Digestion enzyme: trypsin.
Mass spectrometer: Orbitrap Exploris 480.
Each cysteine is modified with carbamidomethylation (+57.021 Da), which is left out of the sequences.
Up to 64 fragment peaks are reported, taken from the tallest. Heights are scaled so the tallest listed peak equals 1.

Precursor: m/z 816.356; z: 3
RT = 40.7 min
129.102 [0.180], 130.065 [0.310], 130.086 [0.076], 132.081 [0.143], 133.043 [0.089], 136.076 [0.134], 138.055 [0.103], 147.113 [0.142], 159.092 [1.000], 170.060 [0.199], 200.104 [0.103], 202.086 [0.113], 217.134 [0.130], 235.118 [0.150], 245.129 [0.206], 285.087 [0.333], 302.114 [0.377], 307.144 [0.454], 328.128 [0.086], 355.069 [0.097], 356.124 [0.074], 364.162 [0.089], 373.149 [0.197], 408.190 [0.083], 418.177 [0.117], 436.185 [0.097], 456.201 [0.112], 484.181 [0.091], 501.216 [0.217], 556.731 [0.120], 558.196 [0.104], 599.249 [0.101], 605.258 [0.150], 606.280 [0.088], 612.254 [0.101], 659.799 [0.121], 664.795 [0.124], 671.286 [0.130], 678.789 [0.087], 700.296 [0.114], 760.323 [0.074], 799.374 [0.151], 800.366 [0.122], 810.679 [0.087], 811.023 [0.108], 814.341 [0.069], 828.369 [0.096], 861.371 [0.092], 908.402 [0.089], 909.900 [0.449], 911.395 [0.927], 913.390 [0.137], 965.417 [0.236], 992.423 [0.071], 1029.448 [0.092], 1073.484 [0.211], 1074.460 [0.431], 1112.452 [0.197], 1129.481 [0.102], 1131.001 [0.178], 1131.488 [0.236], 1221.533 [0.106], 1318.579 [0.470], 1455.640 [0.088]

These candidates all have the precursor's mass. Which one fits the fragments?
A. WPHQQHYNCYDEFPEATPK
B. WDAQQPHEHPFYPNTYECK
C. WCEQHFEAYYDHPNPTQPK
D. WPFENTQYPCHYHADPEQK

B, i.e. WDAQQPHEHPFYPNTYECK. Ion matches (b and y): 3 for A, 21 for B, 2 for C and 2 for D.

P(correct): 0.99
Peak labels:
m/z 129.102: y1-H2O
m/z 130.086: y1-NH3
m/z 133.043: imm. C(cam)
m/z 136.076: imm. Y
m/z 147.113: y1
m/z 159.092: imm. W
m/z 200.104: internal-AQ
m/z 217.134: internal-PF-CO
m/z 235.118: internal-PH
m/z 245.129: internal-PF
m/z 302.114: b2
m/z 307.144: y2
m/z 364.162: internal-PHE
m/z 373.149: b3
m/z 408.190: internal-PFY
m/z 418.177: y3-H2O
m/z 436.185: y3
m/z 456.201: y7++
m/z 484.181: b4-NH3
m/z 556.731: b9-NH3++
m/z 599.249: y4
m/z 605.258: b10-NH3++
m/z 659.799: y10++
m/z 678.789: b11-NH3++
m/z 700.296: y5
m/z 760.323: b12-NH3++
m/z 810.679: p-NH3+++
m/z 814.341: y6
m/z 861.371: y13++
m/z 909.900: y14++
m/z 911.395: y7
m/z 965.417: y15-NH3++
m/z 992.423: b8
m/z 1029.448: y16-NH3++
m/z 1073.484: y17++
m/z 1074.460: y8
m/z 1112.452: b9-NH3
m/z 1129.481: b9
m/z 1131.001: y18++
m/z 1221.533: y9
m/z 1318.579: y10
m/z 1455.640: y11